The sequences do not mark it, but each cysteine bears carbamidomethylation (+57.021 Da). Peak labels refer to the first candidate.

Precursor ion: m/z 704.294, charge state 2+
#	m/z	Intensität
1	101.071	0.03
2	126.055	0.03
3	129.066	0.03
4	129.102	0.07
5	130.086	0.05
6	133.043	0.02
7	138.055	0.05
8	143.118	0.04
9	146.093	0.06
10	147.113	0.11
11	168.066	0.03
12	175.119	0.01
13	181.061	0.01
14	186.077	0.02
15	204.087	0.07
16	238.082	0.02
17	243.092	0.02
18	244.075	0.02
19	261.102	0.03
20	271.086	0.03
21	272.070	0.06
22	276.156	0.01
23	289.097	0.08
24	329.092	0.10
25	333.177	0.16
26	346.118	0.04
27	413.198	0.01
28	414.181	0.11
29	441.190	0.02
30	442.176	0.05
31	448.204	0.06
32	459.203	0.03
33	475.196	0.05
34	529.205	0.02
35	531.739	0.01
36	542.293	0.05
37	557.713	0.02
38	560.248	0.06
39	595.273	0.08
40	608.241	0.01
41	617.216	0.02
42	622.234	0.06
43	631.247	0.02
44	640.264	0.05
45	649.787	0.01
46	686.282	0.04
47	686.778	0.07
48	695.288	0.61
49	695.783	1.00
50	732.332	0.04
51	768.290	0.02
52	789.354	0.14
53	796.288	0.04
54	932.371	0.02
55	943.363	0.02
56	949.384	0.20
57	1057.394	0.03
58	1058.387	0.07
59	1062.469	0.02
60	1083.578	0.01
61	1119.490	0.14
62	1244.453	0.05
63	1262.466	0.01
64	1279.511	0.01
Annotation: [(101.071, "a1"), (129.102, "y1-H2O"), (130.086, "y1-NH3"), (133.043, "imm(C(cam))"), (147.113, "y1"), (261.102, "a2"), (271.086, "b2-H2O"), (272.070, "b2-NH3"), (276.156, "y2"), (289.097, "b2"), (329.092, "b3-NH3"), (333.177, "y3"), (346.118, "b3"), (441.190, "b4-H2O"), (442.176, "b4-NH3"), (448.204, "y4"), (459.203, "b4"), (475.196, "y8(2+)"), (529.205, "b9-H2O(2+)"), (531.739, "y9(2+)"), (557.713, "b10-H2O(2+)"), (560.248, "y10(2+)"), (595.273, "y5"), (622.234, "b11-H2O(2+)"), (631.247, "b11(2+)"), (640.264, "y11(2+)"), (695.288, "p-H2O(2+)"), (695.783, "p-NH3(2+)"), (732.332, "y6"), (789.354, "y7"), (796.288, "b7-NH3"), (943.363, "b8-NH3"), (949.384, "y8"), (1057.394, "b9-H2O"), (1058.387, "b9-NH3"), (1062.469, "y9"), (1119.490, "y10"), (1244.453, "b11-NH3"), (1279.511, "y11")]
Top candidate: QCGLCGHFDGEK (50%) or QCGICGHFDGEK (50%)
I/L variants: identical fragment masses.
Measured neutral mass: 1406.573 Da

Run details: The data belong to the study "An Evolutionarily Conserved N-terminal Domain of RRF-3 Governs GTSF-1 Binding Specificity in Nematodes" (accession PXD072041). The study covers Caenorhabditis briggsae and Pristionchus pacificus. The sample: material: whole animals (gravid adults); genotype: wild type; treatment: IgG control (rabbit IgG); time: adult; extract: immunoprecipitation. Proteins were subjected to digestion with trypsin. MS2 spectra: HCD, acquired on Q Exactive Plus.